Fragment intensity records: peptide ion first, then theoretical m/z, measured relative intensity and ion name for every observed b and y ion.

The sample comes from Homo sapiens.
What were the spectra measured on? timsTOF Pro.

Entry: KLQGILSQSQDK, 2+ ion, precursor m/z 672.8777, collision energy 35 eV
- m/z 262.140 (I 56) "y2"
- m/z 692.321 (I 50) "y6"
- m/z 805.405 (I 100) "y7"
- m/z 975.511 (I 48) "y9"
- m/z 1198.643 (I 36) "b11"
- m/z 1216.653 (I 45) "y11"

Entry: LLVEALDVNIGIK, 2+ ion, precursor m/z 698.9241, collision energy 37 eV
- m/z 260.197 (I 47) "y2"
- m/z 526.324 (I 46) "b5"
- m/z 639.408 (I 20) "b6"
- m/z 643.414 (I 93) "y6"
- m/z 754.435 (I 43) "b7"
- m/z 758.441 (I 62) "y7"
- m/z 853.503 (I 32) "b8"
- m/z 871.525 (I 100) "y8"
- m/z 1137.651 (I 17) "b11"
- m/z 1250.735 (I 10) "b12"
- m/z 1283.757 (I 22) "y12"

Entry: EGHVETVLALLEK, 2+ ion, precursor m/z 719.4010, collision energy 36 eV
- m/z 324.130 (I 56) "b3"
- m/z 389.239 (I 57) "y3"
- m/z 423.199 (I 39) "b4"
- m/z 502.324 (I 100) "y4"
- m/z 552.241 (I 43) "b5"
- m/z 573.361 (I 60) "y5"
- m/z 653.289 (I 48) "b6"
- m/z 686.445 (I 45) "y6"
- m/z 752.357 (I 45) "b7"
- m/z 785.513 (I 58) "y7"
- m/z 865.441 (I 45) "b8"
- m/z 886.561 (I 46) "y8"
- m/z 936.479 (I 65) "b9"
- m/z 1015.603 (I 63) "y9"
- m/z 1049.563 (I 23) "b10"
- m/z 1114.672 (I 44) "y10"
- m/z 1162.647 (I 20) "b11"